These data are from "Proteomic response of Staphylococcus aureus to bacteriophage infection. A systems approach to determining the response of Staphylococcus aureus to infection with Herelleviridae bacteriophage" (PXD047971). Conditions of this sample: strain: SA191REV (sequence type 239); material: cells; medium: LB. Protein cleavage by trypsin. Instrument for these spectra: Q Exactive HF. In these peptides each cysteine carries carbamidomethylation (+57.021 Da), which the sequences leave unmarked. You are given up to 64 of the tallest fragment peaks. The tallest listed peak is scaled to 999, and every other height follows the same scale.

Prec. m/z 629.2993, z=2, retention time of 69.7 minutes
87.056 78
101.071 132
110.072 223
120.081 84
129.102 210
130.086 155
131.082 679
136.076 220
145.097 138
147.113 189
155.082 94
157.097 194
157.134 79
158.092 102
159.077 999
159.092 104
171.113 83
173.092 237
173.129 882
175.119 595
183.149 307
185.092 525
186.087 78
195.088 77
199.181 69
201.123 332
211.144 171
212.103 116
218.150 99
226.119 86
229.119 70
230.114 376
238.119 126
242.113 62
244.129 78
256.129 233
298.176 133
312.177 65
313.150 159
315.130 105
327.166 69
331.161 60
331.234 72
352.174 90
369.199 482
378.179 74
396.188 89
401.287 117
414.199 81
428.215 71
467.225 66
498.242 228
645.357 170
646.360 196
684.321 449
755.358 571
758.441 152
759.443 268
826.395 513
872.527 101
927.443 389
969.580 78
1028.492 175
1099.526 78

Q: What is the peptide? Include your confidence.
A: SAATTAAWEGHR, probability 0.99

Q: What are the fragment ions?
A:
| m/z | ion |
|---|---|
| 110.072 | Imm-H |
| 131.082 | a2 |
| 145.097 | internal AT-CO |
| 155.082 | internal AT-H2O |
| 158.092 | y1-NH3 |
| 159.077 | b2 |
| 159.092 | Imm-W |
| 173.092 | internal AT |
| 175.119 | y1 |
| 195.088 | internal GH |
| 212.103 | b3-H2O |
| 226.119 | internal AAT-H2O |
| 230.114 | b3 |
| 244.129 | internal AAT |
| 312.177 | y2 |
| 313.150 | b4-H2O |
| 331.161 | b4 |
| 352.174 | y3-NH3 |
| 369.199 | y3 |
| 378.179 | y6(2+) |
| 414.199 | b5-H2O |
| 498.242 | y4 |
| 684.321 | y5 |
| 755.358 | y6 |
| 826.395 | y7 |
| 927.443 | y8 |
| 1028.492 | y9 |
| 1099.526 | y10 |

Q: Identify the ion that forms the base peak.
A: m/z: 159.077 | Ion: b2 | Description: the first 2 residues (SA), charge 1+

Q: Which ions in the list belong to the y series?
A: y1, y2, y3, y4, y5, y6, y7, y8, y9 and y10.

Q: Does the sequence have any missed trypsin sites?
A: Zero missed sites.

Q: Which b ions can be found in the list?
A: b2, b3 and b4.